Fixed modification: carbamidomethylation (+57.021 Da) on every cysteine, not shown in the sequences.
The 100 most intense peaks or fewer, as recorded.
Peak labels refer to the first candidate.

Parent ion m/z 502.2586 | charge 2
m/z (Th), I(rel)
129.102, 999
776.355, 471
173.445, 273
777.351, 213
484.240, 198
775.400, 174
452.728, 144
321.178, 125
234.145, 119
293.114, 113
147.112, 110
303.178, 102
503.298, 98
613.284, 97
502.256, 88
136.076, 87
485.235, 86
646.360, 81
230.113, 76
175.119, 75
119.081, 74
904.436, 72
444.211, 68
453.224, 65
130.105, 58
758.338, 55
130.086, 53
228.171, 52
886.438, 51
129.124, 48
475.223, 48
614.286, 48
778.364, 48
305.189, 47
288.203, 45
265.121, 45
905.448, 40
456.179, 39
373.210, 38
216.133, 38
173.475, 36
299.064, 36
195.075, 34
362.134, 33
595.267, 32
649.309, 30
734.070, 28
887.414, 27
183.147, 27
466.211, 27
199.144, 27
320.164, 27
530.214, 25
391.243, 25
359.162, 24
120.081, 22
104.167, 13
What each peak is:
147.112: y1 +K
234.145: y2 +S
321.178: y3 +S
484.240: y4 +Y
613.284: y5 +E
776.355: y6 +Y
904.436: y7 +K
452.728: y7++
228.171: b2 +VK
129.102: y1-H2O
130.086: y1-NH3
216.133: y2-H2O
595.267: y5-H2O
758.338: y6-H2O
886.438: y7-H2O
887.414: y7-NH3
444.211: y7-NH3++
502.256: precursor++
456.179: int(YEY)
136.076: Y immonium
130.105: y1-H2O isotope
614.286: y5 isotope
Interpretation: VKYEYSSK
Probability correct: 99%
Molecular formula: C46H70N10O15
Precursor mass error: +0.4 ppm
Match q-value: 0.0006
From protein: TonB-dependent receptor plug domain protein (HMPREF0397_0113, D5RA78)
Residues: 384-391
Measured neutral mass: 1002.503 Da
Order not shown by the fragments: none

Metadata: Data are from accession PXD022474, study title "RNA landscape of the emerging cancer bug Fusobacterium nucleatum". Organism: Fusobacterium nucleatum subsp. nucleatum ATCC 23726. The study maps the RNA landscape of Fusobacterium nucleatum and tests the regulatory sRNA FoxI by proteomics. Total protein or outer membrane fractions were analysed from bacteria carrying an empty vector, a FoxI overexpression plasmid, or a plasmid expressing the mutant FoxI-3C, with a gel region of interest analysed. Sample details: strain: ATCC 23726. Digestion protease: trypsin. Instrument: Orbitrap Fusion, HCD.